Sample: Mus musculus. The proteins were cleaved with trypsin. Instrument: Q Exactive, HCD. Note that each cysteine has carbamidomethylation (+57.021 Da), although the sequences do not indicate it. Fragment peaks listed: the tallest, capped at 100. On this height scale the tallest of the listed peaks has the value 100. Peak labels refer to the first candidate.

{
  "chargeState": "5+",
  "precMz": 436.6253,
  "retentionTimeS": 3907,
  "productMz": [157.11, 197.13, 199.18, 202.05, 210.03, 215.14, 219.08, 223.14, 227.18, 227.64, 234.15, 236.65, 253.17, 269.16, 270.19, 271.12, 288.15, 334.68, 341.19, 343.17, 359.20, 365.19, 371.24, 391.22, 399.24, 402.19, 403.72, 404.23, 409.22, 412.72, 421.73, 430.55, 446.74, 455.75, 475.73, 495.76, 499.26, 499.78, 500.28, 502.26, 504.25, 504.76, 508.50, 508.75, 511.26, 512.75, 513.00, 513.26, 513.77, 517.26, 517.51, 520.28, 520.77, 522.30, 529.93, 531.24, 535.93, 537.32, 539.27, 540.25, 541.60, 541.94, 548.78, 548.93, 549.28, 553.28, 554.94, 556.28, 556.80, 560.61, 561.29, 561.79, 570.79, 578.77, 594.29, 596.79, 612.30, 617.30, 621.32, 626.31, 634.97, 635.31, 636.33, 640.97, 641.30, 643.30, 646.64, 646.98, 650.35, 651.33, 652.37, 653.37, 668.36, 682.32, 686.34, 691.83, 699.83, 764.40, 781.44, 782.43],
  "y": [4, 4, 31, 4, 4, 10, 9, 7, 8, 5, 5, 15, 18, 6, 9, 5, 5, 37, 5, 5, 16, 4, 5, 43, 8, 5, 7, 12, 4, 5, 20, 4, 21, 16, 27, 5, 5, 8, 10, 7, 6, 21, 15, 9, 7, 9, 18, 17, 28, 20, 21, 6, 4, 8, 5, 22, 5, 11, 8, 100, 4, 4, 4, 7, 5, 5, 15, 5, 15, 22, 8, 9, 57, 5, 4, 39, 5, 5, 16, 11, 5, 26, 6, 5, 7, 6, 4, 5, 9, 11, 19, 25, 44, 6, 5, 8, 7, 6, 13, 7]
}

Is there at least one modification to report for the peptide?
No, nothing to report.

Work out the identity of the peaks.
ion	m/z
y2	234.15
y4	537.32
y4^2	269.16
y5	668.36
y5^2	334.68
y6	781.44
y6^2	391.22
y7^2	455.75
y13^3	541.60
y14^3	560.61
y15^3	594.29
b2	270.19
b3	399.24
b7^2	421.73
b9^2	513.77
b10^2	570.79
b11^2	635.31
b12^2	699.83
y5-NH3	651.33
y7-H2O^2	446.74
y8-H2O^2	511.26
b2-NH3	253.17
b7-H2O^2	412.72
b9-H2O^2	504.76
b10-H2O^2	561.79
b11-H2O^2	626.31
a3	371.24
int. MR	288.15
int. RPS	341.19
int. GER	343.17

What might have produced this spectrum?
IRETGERPSNEEIMRFSK
Confidence in the match: very strong

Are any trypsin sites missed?
2, located after R2 and R15.